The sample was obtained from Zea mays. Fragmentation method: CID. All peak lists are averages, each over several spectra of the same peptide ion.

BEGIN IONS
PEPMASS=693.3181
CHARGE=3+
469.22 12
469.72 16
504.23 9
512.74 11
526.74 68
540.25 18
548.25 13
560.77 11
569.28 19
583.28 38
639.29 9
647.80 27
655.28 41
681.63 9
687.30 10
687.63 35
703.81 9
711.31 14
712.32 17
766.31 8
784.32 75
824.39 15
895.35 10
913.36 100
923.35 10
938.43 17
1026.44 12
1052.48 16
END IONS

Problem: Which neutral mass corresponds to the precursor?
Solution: 2076.932 Da, i.e. (m/z − 1.00728) × 3.

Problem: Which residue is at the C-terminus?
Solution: Arginine, written R.

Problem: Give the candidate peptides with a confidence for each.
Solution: SSHVHYLNNLEEDAMYR, confident

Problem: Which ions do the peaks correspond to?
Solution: y3 469.22, b8²⁺ 469.72, b9²⁺ 526.74, y4 540.25, b5 548.25, b10²⁺ 583.28, b11-NH3²⁺ 639.29, b11²⁺ 647.80, y5 655.28, parent-H2O³⁺ 687.30, parent-NH3³⁺ 687.63, b12-NH3²⁺ 703.81, b6 711.31, b12²⁺ 712.32, y6-H2O 766.31, y6 784.32, b7 824.39, y7-H2O 895.35, y7 913.36, b8 938.43, y8 1026.44, b9 1052.48

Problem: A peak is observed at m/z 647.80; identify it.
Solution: Ion b11²⁺ is the peak at m/z 647.80: the first 11 residues (SSHVHYLNNLE), charge 2+.

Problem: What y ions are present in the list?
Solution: y3, y4, y5, y6, y7 and y8.

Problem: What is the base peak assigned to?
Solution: Assignment for m/z 913.36: y7, i.e. the last 7 residues (EEDAMYR), charge 1+.

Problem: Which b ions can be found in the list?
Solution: b5, b6, b7, b8, b9, b10, b11 and b12.